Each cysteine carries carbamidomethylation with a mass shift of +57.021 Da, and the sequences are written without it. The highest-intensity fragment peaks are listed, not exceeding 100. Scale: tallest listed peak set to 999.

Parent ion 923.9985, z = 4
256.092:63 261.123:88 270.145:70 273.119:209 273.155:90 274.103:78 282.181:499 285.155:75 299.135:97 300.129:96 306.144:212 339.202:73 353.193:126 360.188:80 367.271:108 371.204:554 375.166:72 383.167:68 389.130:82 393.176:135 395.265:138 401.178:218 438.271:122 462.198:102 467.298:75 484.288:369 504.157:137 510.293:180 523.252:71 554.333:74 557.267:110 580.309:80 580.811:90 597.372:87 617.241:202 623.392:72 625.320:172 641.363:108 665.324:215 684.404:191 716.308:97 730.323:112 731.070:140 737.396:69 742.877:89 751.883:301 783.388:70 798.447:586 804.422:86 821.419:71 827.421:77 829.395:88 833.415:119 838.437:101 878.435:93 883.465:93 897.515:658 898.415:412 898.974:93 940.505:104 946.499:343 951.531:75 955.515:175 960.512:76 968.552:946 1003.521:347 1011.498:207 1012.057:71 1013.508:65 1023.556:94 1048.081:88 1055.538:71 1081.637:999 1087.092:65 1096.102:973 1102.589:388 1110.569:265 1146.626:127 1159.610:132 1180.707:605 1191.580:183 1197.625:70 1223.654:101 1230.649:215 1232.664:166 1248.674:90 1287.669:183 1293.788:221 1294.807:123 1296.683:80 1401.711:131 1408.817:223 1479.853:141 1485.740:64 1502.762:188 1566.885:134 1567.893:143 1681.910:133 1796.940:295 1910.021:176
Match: AAYSSGKPAIGVGAGNTPAIIDDSADIVLAVNSIIHSK
Certainty: very strong, 99%
Mods: none
Molecular formula: C162H266N44O54
Theoretical neutral mass: 3691.9421 Da
Precursor error: +6.2 ppm
Explained intensity: 78%
Cleavages seen: 29 of 37
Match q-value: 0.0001
Species: Acetivibrio thermocellus
Measured neutral mass: 3691.965 Da
Residues the ladder does not order: A1-Y3, S5-K7, P8-A9, P18-A19, H36-K38
Marked peaks: 256.092: internal-DSA-H2O | 270.145: internal-TPA | 273.119: internal-GNT | 273.155: internal-SGK | 274.103: internal-DSA | 282.181: internal-PAI | 285.155: internal-AVN | 300.129: internal-GAGN | 306.144: b3 | 339.202: internal-PAIG | 353.193: y3-H2O | 360.188: internal-SSGK | 371.204: y3 | 375.166: b4-H2O | 389.130: internal-DDSA | 393.176: b4 | 395.265: internal-PAII | 438.271: internal-PAIGV | 462.198: b5-H2O | 484.288: y4 | 510.293: internal-PAIID | 580.309: b13^2 | 580.811: b13^2 M+1 | 597.372: y5 | 625.320: internal-PAIIDD | 665.324: b7 | 684.404: y6 | 731.070: y21^3 | 742.877: b17-H2O^2 | 751.883: b17^2 | 798.447: y7 | 827.421: b19-NH3^2 | 833.415: b9 | 883.465: b20-H2O^2 | 897.515: y8 | 898.974: y17^2 | 940.505: b21-NH3^2 | 946.499: b10 | 951.531: y9-NH3 | 955.515: y18^2 | 968.552: y9 | 1003.521: b11 | 1012.057: y19^2 | 1081.637: y10 | 1087.092: y21-H2O^2 | 1096.102: y21^2 | 1102.589: b12 | 1146.626: y22^2 | 1159.610: b13 | 1180.707: y11 | 1191.580: b26-H2O^2 | 1223.654: y24-NH3^2 | 1230.649: b14 | 1287.669: b15 | 1293.788: y12 | 1401.711: b16 | 1408.817: y13 | 1479.853: y14 | 1485.740: b17-NH3 | 1502.762: b17 | 1566.885: y15 | 1567.893: y15 M+1 | 1681.910: y16 | 1796.940: y17 | 1910.021: y18

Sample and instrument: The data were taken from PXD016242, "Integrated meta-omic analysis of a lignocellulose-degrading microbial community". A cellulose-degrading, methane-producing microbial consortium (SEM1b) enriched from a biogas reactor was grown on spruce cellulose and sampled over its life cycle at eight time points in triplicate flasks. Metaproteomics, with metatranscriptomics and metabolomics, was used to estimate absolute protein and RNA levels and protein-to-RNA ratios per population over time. Sample conditions: organism: SEM1b microbial consortium (Ruminiclostridium thermocellum, Coprothermobacter proteolyticus, Methanothermobacter thermautotrophicus and others); material: cells from culture; medium: spruce cellulose medium; time: 23 h. Proteins were digested with trypsin. Note that the data were acquired on Q Exactive with HCD fragmentation.